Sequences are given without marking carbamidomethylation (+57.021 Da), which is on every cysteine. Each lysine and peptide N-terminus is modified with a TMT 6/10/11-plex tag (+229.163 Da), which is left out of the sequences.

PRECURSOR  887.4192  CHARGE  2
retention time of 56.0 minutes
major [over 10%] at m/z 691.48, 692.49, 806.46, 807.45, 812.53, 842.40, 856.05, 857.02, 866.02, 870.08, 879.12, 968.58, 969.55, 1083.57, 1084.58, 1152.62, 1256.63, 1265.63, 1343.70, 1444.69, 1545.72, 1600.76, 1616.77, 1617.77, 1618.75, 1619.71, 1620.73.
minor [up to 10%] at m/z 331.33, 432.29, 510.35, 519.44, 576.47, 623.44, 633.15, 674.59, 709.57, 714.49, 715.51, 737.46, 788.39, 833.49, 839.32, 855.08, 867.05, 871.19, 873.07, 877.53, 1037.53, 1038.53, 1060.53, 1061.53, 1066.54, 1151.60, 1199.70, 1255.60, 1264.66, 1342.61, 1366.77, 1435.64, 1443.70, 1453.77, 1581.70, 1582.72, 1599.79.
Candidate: TTSGDDACNLTSFR
Confidence: secure, 99%
Other contenders: n/a
Elemental formula: C69[13C]4H117N20[15N]O28S; Calculated mass: 1772.8202 Da; Precursor error: +2.0 ppm; Matched intensity: 34%; Backbone bonds with an ion: 11 of 13; Protein: Dedicator of cytokinesis protein 7 (DOCK7, Q96N67); Location: 450-463; Protein's organism: Homo sapiens; Residues the ladder does not order: T11-F13
Peaks accounted for:
510.35  y4
623.44  y5
737.46  y6
968.58  y8
1083.57  y9
1255.60  y11
1342.61  y12
1443.70  y13
331.33  b1
432.29  b2
519.44  b3
576.47  b4
691.48  b5
806.46  b6
877.53  b7
1037.53  b8
1151.60  b9
1264.66  b10
1599.79  b13
1066.54  y9-NH3
788.39  b6-H2O
1435.64  b12-NH3
1581.70  b13-H2O
1582.72  b13-NH3
692.49  b5 isotope

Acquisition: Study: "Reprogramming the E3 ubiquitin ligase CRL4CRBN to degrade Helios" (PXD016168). The sample was prepared from Homo sapiens. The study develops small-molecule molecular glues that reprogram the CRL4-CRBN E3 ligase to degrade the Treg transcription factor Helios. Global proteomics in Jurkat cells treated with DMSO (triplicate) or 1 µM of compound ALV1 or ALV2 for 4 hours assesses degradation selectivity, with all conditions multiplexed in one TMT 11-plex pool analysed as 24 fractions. Urea lysis, reduction/alkylation, methanol/chloroform precipitation, LysC/trypsin digestion, TMT 11-plex labelling, high-pH reversed-phase fractionation into 24 pooled fractions; nanoLC 190 min gradient on Orbitrap Fusion Lumos. Recorded for this sample: run type: fraction series; strain: Jurkat; material: cells; health: T-cell acute lymphoblastic leukemia cell line; time: 4 hours; tmt channels: vehicle (DMSO) x3, ALV1 1 µM, ALV2 1 µM; fraction: 13. The digest was prepared with trypsin. Recorded with CID fragmentation (instrument: Orbitrap Fusion Lumos). Fragment tolerance: 0.5 m/z.